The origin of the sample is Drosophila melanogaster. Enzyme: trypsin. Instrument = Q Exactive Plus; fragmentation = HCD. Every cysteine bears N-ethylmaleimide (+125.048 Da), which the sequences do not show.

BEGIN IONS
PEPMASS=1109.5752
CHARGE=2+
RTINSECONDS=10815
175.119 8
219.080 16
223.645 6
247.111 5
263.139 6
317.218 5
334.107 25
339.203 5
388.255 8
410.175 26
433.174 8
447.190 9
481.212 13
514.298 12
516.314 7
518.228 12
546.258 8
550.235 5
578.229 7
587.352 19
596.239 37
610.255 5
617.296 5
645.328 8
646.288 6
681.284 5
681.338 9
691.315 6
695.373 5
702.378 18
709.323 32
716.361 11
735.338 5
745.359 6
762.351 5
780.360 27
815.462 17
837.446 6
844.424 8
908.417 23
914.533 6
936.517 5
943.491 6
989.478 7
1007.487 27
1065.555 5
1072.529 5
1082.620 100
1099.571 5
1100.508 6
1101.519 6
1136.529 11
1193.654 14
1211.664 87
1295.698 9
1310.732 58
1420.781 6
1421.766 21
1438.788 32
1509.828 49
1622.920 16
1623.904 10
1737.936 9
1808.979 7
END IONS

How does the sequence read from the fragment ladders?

The precursor has m/z 1109.5752 and charge 2+, which gives a neutral mass of 2217.136 Da.

Series: y; read from: C-terminus; start: water plus a proton (19.018):
y 317.218: +298.200 = a gap of unknown composition
y 388.255: +71.037 = A
y 516.314: +128.059 = Q
y 587.352: +71.038 = A
y 702.378: +115.026 = D
y 815.462: +113.084 = L/I
y 914.533: +99.071 = V
y 1082.620: +168.087 = a gap consistent with A + P
y 1211.664: +129.044 = E
y 1310.732: +99.068 = V
y 1438.788: +128.056 = Q
y 1509.828: +71.040 = A
y 1622.920: +113.092 = L/I
y 1737.936: +115.016 = D
y 1808.979: +71.043 = A
Step from the final y ion to the whole peptide (MH+): 409.16 = a gap of unknown composition

The b-ion series, read from the N-terminus, with a start of 1.007 (one proton):
b2 263.139: +262.132 = a gap consistent with V + Y
b3 410.175: +147.036 = M(+15.99)
b4 481.212: +71.037 = A
b5 596.239: +115.027 = D
b6 709.323: +113.084 = L/I
b7 780.360: +71.037 = A
b8 908.417: +128.057 = Q
b9 1007.487: +99.070 = V
b10 1136.529: +129.042 = E

What the steps support is <gap 262.132>M(ox)ADLAQVE<gap 168.087>VLDAQA<gap 298.200>; they leave the rest open. I and L are not distinguished.

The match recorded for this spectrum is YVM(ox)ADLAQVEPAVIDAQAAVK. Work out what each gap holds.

Gap 262.132 -> YV (262.132)
Gap 168.087 -> PA (168.090)
Gap 298.200 -> AVK (298.200)
Calculated mass 2217.135 Da; observed 2217.136 Da.

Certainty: 99%
Fragment ions:
* 1082.62 = y11
* 1211.66 = y12
* 1310.73 = y13
* 1509.83 = y15
* 596.24 = b5
* 1438.79 = y14
* 709.32 = b6
* 780.36 = b7
* 1007.49 = b9
* 410.18 = b3
* 334.11 = int(M(ox)AD)
* 908.42 = b8
* 1421.77 = y14-NH3
* 587.35 = y6
* 702.38 = y7
* 815.46 = y8
* 219.08 = int(M(ox)A)
* 1622.92 = y16
* 1193.65 = y12-H2O
* 481.21 = b4
* 1136.53 = b10
* 716.36 = b7-CH4SO
* 1737.94 = y17
* 447.19 = int(M(ox)ADL)
* 388.26 = y4
* 433.17 = int(VM(ox)AD)
* 844.42 = b8-CH4SO
* 645.33 = b6-CH4SO
* 1808.98 = y18
* 989.48 = b9-H2O
* 578.23 = b5-H2O
* 516.31 = y5
* 1420.78 = y14-H2O
* 914.53 = y9
* 943.49 = b9-CH4SO
* 263.14 = b2
* 691.32 = b6-H2O
* 247.11 = int(VM(ox))
* 317.22 = y3
* 762.35 = b7-H2O
* 1072.53 = b10-CH4SO